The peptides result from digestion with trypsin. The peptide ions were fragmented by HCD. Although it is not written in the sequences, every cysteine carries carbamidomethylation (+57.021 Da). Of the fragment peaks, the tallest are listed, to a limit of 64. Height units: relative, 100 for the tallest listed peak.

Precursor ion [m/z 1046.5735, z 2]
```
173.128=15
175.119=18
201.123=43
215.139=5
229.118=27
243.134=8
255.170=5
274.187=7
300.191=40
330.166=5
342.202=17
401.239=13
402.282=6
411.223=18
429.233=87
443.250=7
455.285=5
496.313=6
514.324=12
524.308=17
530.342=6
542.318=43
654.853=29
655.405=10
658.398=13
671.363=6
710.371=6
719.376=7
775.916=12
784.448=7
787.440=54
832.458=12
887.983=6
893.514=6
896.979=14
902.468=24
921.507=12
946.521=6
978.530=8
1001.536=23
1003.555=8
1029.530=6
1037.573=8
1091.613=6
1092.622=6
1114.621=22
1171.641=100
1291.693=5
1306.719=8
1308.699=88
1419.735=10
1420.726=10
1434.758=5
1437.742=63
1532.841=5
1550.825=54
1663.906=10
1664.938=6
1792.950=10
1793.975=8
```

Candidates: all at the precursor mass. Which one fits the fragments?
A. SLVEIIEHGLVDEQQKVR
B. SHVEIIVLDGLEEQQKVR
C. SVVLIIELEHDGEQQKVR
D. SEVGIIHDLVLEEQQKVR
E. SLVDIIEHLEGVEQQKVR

Selected: A, SLVEIIEHGLVDEQQKVR.

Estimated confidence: high, 99%
Marked peaks:
m/z 173.128: a2
m/z 175.119: y1
m/z 201.123: b2
m/z 215.139: internal-EI-CO
m/z 229.118: internal-VE
m/z 243.134: internal-EI
m/z 274.187: y2
m/z 300.191: b3
m/z 342.202: internal-LVE
m/z 401.239: a4
m/z 402.282: y3
m/z 411.223: b4-H2O
m/z 429.233: b4
m/z 455.285: internal-LVEI
m/z 514.324: a5
m/z 524.308: b5-H2O
m/z 530.342: y4
m/z 542.318: b5
m/z 654.853: y11++
m/z 655.405: b6
m/z 658.398: y5
m/z 710.371: y12-H2O++
m/z 719.376: y12++
m/z 775.916: y13++
m/z 784.448: b7
m/z 787.440: y6
m/z 832.458: y14++
m/z 896.979: y15++
m/z 902.468: y7
m/z 921.507: b8
m/z 946.521: y16++
m/z 978.530: b9
m/z 1001.536: y8
m/z 1037.573: prec-H2O++
m/z 1091.613: b10
m/z 1092.622: b10 iso1
m/z 1114.621: y9
m/z 1171.641: y10
m/z 1308.699: y11
m/z 1419.735: y12-H2O
m/z 1420.726: y12-NH3
m/z 1434.758: b13
m/z 1437.742: y12
m/z 1550.825: y13
m/z 1663.906: y14
m/z 1792.950: y15